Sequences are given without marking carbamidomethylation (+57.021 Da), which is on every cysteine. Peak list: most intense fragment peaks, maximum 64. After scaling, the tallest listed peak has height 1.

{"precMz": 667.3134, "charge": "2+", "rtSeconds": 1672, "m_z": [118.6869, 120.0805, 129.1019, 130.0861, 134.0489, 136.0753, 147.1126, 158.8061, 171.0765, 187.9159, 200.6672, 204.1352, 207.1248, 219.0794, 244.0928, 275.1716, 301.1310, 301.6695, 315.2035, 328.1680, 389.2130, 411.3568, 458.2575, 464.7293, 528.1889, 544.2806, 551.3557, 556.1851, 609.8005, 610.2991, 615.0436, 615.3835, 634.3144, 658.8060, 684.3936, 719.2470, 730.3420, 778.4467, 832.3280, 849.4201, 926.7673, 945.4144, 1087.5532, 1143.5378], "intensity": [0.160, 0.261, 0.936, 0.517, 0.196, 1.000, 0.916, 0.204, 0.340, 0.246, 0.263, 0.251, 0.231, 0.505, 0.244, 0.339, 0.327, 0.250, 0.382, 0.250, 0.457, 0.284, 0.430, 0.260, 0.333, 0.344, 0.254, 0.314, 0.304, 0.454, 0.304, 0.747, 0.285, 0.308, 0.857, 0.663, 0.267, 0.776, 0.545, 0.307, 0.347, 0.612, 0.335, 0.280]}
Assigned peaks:
147.1126,y1
275.1716,y3
389.2130,y4
615.3835,y6
778.4467,y7
458.2575,y8^2
1087.5532,y10
544.2806,y10^2
609.8005,y11^2
556.1851,b5
719.2470,b6
832.3280,b7
945.4144,b8
129.1019,y1-H2O
130.0861,y1-NH3
219.0794,a2
528.1889,a5
658.8060,parent-NH3^2
301.1310,int HY
136.0753,immonium Y
610.2991,y11^2 13C
Best hit: DMGDHYLLNGAK (confidence 99%)
Mods: none
Monoisotopic mass: 1332.6132 Da
Error: -0.7 ppm
Bond coverage: 9 of 11
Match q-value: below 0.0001
Protein: glutaryl-CoA dehydrogenase (ETF) (Fjoh_1290, A5FKE5)
Neutral mass: 1332.612 Da
Order taken from the database: G3-D4, G10-A11

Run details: In terms of species, the sample is from Flavobacterium johnsoniae UW101. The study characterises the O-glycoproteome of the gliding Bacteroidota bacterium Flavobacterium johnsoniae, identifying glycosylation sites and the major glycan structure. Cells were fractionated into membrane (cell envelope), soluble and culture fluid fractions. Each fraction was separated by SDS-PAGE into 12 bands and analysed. Recorded for this sample: strain: UW101; extract: SDS-PAGE gel bands, trypsin digest. Digestion protease: trypsin. MS/MS acquired on Orbitrap Fusion Lumos.